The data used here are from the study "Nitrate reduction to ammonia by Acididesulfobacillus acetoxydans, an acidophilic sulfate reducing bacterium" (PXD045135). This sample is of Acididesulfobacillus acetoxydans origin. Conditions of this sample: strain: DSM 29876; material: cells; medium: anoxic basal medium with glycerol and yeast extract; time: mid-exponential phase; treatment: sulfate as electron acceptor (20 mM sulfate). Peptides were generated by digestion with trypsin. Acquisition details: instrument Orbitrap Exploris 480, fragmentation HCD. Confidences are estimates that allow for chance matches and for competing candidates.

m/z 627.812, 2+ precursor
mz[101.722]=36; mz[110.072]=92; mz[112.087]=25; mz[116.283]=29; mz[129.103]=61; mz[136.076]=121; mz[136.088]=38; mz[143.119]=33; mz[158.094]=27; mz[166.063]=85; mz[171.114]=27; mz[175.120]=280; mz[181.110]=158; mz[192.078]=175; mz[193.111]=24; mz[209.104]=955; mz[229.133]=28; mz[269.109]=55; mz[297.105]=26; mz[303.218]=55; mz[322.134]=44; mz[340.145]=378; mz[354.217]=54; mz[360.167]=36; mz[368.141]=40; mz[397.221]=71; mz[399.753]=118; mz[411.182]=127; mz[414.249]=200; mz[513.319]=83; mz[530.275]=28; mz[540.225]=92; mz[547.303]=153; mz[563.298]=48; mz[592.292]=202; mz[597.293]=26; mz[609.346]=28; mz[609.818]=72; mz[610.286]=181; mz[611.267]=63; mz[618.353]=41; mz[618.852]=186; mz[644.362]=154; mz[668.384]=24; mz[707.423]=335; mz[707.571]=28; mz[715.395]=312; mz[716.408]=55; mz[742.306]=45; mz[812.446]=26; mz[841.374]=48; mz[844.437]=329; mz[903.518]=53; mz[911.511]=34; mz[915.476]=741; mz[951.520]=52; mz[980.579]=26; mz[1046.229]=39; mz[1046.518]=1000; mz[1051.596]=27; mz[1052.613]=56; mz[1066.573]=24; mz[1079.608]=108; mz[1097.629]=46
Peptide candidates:
#1 AHMAEAMVPAAR - 0.99
Modified residues: none; Backbone bonds with an ion: 9 of 11; Protein: acetyl-CoA C-acetyltransferase (DEACI_1776, A0A8S0VWQ8); Position in protein: 291-302
Peak identities: y1 = 175.120, y4 = 414.249, y5 = 513.319, y6 = 644.362, y7 = 715.395, y8 = 844.437, y9 = 915.476, y10 = 1046.518, y11^2 = 592.292, b2 = 209.104, b3 = 340.145, b4 = 411.182, b5 = 540.225, b6 = 611.267, b7 = 742.306, b8 = 841.374, y1-17 = 158.094, y2-17 = 229.133, y4-17 = 397.221, b3-18 = 322.134, a2 = 181.110, int(HM) = 269.109, imm H = 110.072, imm R-17 = 112.087
Likely also present: GLYGRPPAPVAR, 2+, precursor 627.36. Ions: b2 = 171.114, b5 = 547.303, y7 = 707.423, b8 = 812.446, b11 = 1079.608